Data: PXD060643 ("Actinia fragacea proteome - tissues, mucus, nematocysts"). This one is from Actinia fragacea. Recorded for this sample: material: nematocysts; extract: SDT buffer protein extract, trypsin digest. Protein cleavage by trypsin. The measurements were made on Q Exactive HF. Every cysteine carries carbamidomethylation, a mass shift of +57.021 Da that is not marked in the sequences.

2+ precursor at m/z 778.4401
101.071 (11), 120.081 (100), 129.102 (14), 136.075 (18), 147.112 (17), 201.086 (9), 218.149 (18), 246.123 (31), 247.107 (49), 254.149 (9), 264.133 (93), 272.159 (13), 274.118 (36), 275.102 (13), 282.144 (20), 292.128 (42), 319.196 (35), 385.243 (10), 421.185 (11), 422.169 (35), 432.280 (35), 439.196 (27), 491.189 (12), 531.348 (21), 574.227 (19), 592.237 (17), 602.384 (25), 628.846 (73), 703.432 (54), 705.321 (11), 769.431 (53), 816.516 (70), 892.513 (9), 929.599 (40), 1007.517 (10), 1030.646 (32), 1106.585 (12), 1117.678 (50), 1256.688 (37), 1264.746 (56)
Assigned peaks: 147.112 [y1 +K]; 218.149 [y2 +A]; 319.196 [y3 +T]; 432.280 [y4 +L]; 531.348 [y5 +V]; 602.384 [y6 +A]; 703.432 [y7 +T]; 816.516 [y8 +L]; 929.599 [y9 +L]; 1030.646 [y10 +T]; 1117.678 [y11 +S]; 1264.746 [y12 +F]; 292.128 [b2 +QY]; 439.196 [b3 +F]; 129.102 [y1-H2O]; 274.118 [b2-H2O]; 275.102 [b2-NH3]; 421.185 [b3-H2O]; 422.169 [b3-NH3]; 1007.517 [b9-H2O]; 1106.585 [b10-H2O]; 101.071 [a1]; 264.133 [a2]; 769.431 [precursor-H2O^2]; 254.149 [internal TAV-H2O]; 272.159 [internal TAV]; 385.243 [internal LTAV]; 120.081 [imm. F]; 136.075 [imm. Y]
Possible sequences: {"QYFSTLLTAVLTAK": "near certain, 99%"}
Mods: none
Calculated monoisotopic mass: 1554.8657 Da
Precursor mass error: -0.1 ppm
Share of listed intensity explained: 77%
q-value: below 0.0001
Neutral mass: 1554.866 Da